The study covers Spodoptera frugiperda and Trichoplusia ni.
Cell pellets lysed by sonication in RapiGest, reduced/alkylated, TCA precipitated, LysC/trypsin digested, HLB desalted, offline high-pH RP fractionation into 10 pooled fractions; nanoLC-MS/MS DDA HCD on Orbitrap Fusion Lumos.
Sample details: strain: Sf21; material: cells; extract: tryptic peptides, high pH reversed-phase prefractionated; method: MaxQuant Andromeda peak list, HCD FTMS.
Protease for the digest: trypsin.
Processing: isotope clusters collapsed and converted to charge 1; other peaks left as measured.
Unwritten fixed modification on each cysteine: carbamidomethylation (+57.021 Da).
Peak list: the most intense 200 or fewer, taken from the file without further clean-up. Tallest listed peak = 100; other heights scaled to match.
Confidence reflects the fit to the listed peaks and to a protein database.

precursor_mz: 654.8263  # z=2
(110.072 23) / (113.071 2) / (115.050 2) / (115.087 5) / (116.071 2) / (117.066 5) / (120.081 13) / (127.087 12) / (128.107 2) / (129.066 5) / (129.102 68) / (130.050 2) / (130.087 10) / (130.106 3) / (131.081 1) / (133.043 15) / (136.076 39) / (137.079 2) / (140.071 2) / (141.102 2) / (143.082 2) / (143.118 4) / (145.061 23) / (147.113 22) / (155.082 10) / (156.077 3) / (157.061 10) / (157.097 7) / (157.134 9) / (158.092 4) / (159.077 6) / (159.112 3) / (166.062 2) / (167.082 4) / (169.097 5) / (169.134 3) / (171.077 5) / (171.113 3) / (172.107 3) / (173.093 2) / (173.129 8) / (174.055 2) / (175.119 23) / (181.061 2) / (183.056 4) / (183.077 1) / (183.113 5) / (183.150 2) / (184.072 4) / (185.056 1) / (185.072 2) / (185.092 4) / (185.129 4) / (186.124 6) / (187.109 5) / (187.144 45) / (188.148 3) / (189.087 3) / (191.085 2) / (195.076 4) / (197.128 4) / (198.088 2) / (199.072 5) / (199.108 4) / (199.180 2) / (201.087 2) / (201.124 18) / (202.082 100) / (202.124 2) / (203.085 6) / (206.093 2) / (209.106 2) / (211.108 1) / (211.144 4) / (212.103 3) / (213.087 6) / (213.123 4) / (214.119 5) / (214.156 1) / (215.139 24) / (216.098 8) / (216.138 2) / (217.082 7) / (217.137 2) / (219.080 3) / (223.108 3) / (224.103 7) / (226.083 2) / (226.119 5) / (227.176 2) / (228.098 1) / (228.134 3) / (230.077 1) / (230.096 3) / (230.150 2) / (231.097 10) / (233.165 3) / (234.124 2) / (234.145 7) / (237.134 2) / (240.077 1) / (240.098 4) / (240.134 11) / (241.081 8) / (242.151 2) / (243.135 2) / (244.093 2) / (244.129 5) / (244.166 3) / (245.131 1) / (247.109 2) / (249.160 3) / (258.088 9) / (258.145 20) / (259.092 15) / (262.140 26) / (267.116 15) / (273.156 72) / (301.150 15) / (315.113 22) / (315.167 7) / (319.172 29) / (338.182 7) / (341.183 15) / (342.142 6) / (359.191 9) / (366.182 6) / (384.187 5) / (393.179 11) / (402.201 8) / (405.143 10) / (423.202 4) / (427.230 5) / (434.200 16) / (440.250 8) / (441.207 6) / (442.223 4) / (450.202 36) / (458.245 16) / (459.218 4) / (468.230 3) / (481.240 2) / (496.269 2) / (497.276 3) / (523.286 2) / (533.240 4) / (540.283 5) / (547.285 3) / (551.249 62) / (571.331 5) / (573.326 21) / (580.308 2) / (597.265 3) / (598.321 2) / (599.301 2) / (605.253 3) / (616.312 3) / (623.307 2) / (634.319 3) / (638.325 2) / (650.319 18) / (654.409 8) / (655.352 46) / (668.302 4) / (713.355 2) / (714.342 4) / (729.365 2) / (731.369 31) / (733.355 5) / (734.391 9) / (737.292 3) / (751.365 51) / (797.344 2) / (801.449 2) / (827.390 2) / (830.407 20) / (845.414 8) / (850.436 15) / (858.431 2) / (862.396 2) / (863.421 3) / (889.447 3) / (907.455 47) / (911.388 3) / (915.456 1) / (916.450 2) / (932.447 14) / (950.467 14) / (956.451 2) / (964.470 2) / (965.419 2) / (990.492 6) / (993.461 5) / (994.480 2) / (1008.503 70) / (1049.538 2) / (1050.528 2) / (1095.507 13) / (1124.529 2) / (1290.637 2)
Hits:
1) SGGVTGVTVTGMDK	high
PTMs: none | Calculated monoisotopic mass: 1307.6391 Da | Mass error: -0.8 ppm | Explained intensity: 44% | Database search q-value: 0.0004 | Precursor neutral mass: 1307.638 Da
Marked peaks:
m/z 117.066: a2
m/z 129.102: y1-18
m/z 130.087: y1-17
m/z 130.106: y1-18 isotope
m/z 145.061: b2
m/z 147.113: y1
m/z 184.072: b3-18
m/z 202.082: b3
m/z 203.085: b3 isotope
m/z 214.119: int GGV
m/z 240.134: int GVT-18
m/z 244.129: y2-18
m/z 245.131: y2-18 isotope
m/z 258.145: int GVT
m/z 262.140: y2
m/z 273.156: a4
m/z 301.150: b4
m/z 315.167: int GGVT
m/z 359.191: int TGVT
m/z 384.187: b5-18
m/z 393.179: y3
m/z 402.201: b5
m/z 405.143: int TGMD
m/z 441.207: b6-18
m/z 450.202: y4
m/z 459.218: b6
m/z 533.240: y5-18
m/z 540.283: b7-18
m/z 551.249: y5
m/z 650.319: y6
m/z 733.355: y7-18
m/z 751.365: y7
m/z 850.436: y8
m/z 889.447: y9-18
m/z 907.455: y9
m/z 990.492: y10-18
m/z 1008.503: y10